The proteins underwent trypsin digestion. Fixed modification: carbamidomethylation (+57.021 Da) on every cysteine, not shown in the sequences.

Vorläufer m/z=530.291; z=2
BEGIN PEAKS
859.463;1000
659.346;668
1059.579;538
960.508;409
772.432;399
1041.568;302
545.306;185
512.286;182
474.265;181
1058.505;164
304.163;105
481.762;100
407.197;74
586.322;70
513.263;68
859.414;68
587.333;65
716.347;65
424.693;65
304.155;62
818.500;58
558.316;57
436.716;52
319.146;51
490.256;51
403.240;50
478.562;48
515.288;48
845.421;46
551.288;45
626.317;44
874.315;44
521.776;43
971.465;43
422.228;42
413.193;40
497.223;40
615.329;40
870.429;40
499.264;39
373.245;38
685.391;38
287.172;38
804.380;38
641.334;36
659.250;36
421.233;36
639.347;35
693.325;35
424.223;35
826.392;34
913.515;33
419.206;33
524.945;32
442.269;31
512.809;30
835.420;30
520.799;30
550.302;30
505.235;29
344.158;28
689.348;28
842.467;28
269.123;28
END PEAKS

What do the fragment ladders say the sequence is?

The 2+ precursor at m/z 530.291 corresponds to a neutral mass of 1058.567 Da.

y ladder from the C-terminus, baseline water + proton = 19.018:
y2 304.163: +285.145 = a mass that would fit E + R, or V + W
y4 474.265: +170.102 = a mass that would fit A + V, or G + L/I
y5 545.306: +71.041 = A
y6 659.346: +114.040 = N
y7 772.432: +113.086 = L/I
y8 859.463: +87.031 = S
y9 960.508: +101.045 = T
Delta (MH+ - last y): 99.07 = V

b series (read from the N-terminus; start 1.007, a proton):
b ion 515.288: +514.281 = a gap that this step does not resolve
b ion 586.322: +71.034 = A

Together the steps give VTSLNA<gap 170.102><gap 285.145>, with each open stretch written as its mass. Each L may be isoleucine.

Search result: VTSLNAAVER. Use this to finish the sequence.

AV weighs 170.106, for the gap of 170.102.
ER weighs 285.144, for the gap of 285.145.
Total: 1058.572 Da calculated, 1058.567 Da from the precursor.

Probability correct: 0.99
Marked peaks:
304.163,y2
421.233,y8-H2O++
474.265,y4
515.288,b5
521.776,parent-NH3++
545.306,y5
586.322,b6
639.347,b7-H2O
641.334,y6-H2O
659.346,y6
772.432,y7
859.463,y8
960.508,y9
1059.579,parent